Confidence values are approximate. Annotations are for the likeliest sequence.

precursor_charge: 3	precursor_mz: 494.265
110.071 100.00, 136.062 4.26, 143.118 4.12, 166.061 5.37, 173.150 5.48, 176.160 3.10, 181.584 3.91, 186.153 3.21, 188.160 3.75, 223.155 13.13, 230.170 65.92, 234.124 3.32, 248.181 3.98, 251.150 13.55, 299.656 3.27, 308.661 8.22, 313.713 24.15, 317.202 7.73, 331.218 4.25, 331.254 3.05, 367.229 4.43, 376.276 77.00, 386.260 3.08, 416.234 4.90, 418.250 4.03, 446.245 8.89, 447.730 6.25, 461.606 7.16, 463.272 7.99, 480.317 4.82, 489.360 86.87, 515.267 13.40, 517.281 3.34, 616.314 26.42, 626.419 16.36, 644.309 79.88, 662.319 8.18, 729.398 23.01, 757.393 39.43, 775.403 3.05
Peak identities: y1 376.276; y2 489.360; y3 626.419; y3^2+ 313.713; b1 317.202; b2 446.245; b3-98 515.267; b4-98 644.309; b5-98 757.393; b6-98^2+ 447.730; a2 418.250; parent-98^3+ 461.606; int(IH-28) 223.155; int(IH) 251.150; H immonium 110.071; tag ion 230.170
Peptide call: [+229.1629]-SES[+79.9663]EIHLK[+229.1629] [99%]
PTMs: a TMT 6/10/11-plex tag on the N-terminus, phosphorylation on S3 and a TMT 6/10/11-plex tag on K8; Elemental formula: C56[13C]8H108N13[15N]2O22P; Calculated mass: 1479.7740 Da; Intensity explained: 79%; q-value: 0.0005; Protein: Uncharacterized protein (PF3D7_0603900, C6KSN7); Organism: Plasmodium falciparum; Observed mass: 1479.773 Da; Residues the ladder does not order: S3-I5

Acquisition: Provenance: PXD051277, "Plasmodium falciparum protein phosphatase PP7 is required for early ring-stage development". The sample material stems from Plasmodium falciparum 3D7. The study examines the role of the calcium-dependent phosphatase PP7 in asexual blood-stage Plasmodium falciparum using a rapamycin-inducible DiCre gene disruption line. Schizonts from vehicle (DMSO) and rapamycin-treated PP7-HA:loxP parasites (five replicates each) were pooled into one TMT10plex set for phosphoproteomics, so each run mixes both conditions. The proteins were cleaved with trypsin. Fragmentation: HCD; instrument: Orbitrap Eclipse.